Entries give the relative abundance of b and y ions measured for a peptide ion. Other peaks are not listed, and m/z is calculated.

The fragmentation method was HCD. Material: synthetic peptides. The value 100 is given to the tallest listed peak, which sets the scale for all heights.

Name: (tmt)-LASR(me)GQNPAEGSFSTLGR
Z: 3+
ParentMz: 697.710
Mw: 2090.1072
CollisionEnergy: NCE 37
mz_array: [175.119, 232.140, 336.224, 343.254, 345.224, 364.734, 414.291, 428.764, 446.272, 485.785, 501.323, 533.304, 534.312, 561.283, 569.830, 634.351, 662.862, 680.373, 706.378, 767.405, 779.912, 823.428, 824.426, 873.952, 874.937, 953.469, 959.005, 970.563, 1024.506, 1121.559, 1138.653, 1235.601, 1363.660, 1420.682]
intensity_array: [63, 22, 16, 38, 15, 8, 22, 14, 14, 88, 20, 30, 27, 31, 45, 71, 42, 26, 77, 19, 31, 31, 100, 18, 30, 69, 30, 13, 29, 67, 4, 8, 4, 9]
ann: ["y1", "y2", "b4(2+)", "b1", "y3", "b5(2+)", "b2", "b6(2+)", "y4", "b7(2+)", "b3", "y5", "b8(2+)", "y11(2+)", "b9(2+)", "b10(2+)", "b11(2+)", "y6", "b12(2+)", "y7", "b13(2+)", "b14(2+)", "y8", "b15(2+)", "y17(2+)", "y9", "b17(2+)", "b7", "y10", "y11", "b9", "y12", "y13", "y14"]

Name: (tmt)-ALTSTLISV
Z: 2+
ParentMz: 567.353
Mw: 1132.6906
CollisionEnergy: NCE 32
mz_array: [118.086, 205.118, 301.207, 318.202, 414.291, 515.339, 602.371, 703.419, 816.503, 929.587, 1016.619]
intensity_array: [6, 53, 2, 5, 4, 6, 7, 66, 100, 26, 1]
ann: ["y1", "y2", "b1", "y3", "b2", "b3", "b4", "b5", "b6", "b7", "b8"]

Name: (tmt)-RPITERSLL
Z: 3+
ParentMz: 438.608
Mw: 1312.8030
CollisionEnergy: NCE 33
mz_array: [132.102, 193.639, 242.166, 245.186, 298.708, 349.232, 359.708, 386.271, 413.753, 464.777, 488.319, 491.803, 535.319, 617.362, 718.409, 831.493, 928.546]
intensity_array: [100, 76, 3, 14, 8, 14, 5, 11, 41, 14, 27, 8, 3, 30, 84, 8, 30]
ann: ["y1", "b1(2+)", "b2(2+)", "y2", "b3(2+)", "b4(2+)", "y6(2+)", "b1", "b5(2+)", "y8(2+)", "y4", "b6(2+)", "b7(2+)", "y5", "y6", "y7", "y8"]

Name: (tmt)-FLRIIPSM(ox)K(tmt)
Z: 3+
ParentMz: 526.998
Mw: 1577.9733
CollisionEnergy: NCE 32
mz_array: [305.675, 323.716, 354.202, 376.276, 377.239, 380.258, 410.744, 436.800, 485.326, 490.323, 523.311, 528.842, 545.336, 601.878, 602.360, 610.343, 646.424, 707.396, 759.508, 820.480, 872.592, 933.564, 1202.749, 1203.712]
intensity_array: [4, 65, 78, 25, 15, 25, 4, 75, 9, 15, 13, 13, 4, 16, 15, 22, 4, 100, 5, 7, 18, 4, 4, 4]
ann: ["y3(2+)", "b3(2+)", "y4(2+)", "y1", "b1", "b4(2+)", "y5(2+)", "b5(2+)", "b6(2+)", "b2", "y2", "b7(2+)", "y7(2+)", "y8(2+)", "b8(2+)", "y3", "b3", "y4", "b4", "y5", "b5", "y6", "y8", "b8"]

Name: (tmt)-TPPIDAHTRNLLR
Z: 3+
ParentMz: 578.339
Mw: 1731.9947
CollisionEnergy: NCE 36
mz_array: [175.119, 288.203, 331.218, 386.743, 481.269, 490.791, 515.330, 653.373, 666.865, 701.899, 723.407, 753.434, 779.949, 824.472, 980.575]
intensity_array: [48, 3, 33, 4, 3, 100, 5, 5, 4, 43, 8, 33, 14, 7, 2]
ann: ["y1", "y2", "b1", "y6(2+)", "b7(2+)", "y8(2+)", "y4", "y11(2+)", "b10(2+)", "y12(2+)", "b11(2+)", "b5", "b12(2+)", "b6", "y8"]

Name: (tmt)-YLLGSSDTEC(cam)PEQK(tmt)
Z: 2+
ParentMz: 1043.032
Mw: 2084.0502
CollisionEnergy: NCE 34
mz_array: [376.276, 393.234, 504.334, 506.318, 619.402, 633.377, 676.423, 730.430, 763.455, 850.487, 890.460, 965.514, 1019.503, 1066.562, 1120.551, 1195.604, 1235.578, 1322.610, 1355.635, 1409.642, 1466.663, 1579.747, 1581.730, 1692.831]
intensity_array: [49, 96, 45, 100, 60, 4, 24, 87, 17, 7, 36, 38, 11, 7, 29, 16, 4, 5, 10, 4, 13, 4, 2, 2]
ann: ["y1", "b1", "y2", "b2", "b3", "y3", "b4", "y4", "b5", "b6", "y5", "b7", "y6", "b8", "y7", "b9", "y8", "y9", "b10", "y10", "y11", "y12", "b12", "y13"]

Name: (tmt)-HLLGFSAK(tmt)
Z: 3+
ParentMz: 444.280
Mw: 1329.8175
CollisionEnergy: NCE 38
mz_array: [184.118, 240.660, 297.202, 325.713, 367.229, 376.276, 447.313, 480.313, 534.345, 593.397, 650.419, 681.413, 738.435, 797.487]
intensity_array: [4, 4, 2, 8, 100, 41, 35, 56, 47, 12, 20, 4, 15, 1]
ann: ["b1(2+)", "b2(2+)", "b3(2+)", "b4(2+)", "b1", "y1", "y2", "b2", "y3", "b3", "b4", "y4", "y5", "b5"]

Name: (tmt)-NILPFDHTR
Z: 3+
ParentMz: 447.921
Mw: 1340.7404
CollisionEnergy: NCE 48
mz_array: [175.119, 276.167, 344.213, 413.226, 457.297, 528.253, 570.381, 675.321, 772.374]
intensity_array: [13, 5, 100, 13, 20, 2, 2, 1, 1]
ann: ["y1", "y2", "b1", "y3", "b2", "y4", "b3", "y5", "y6"]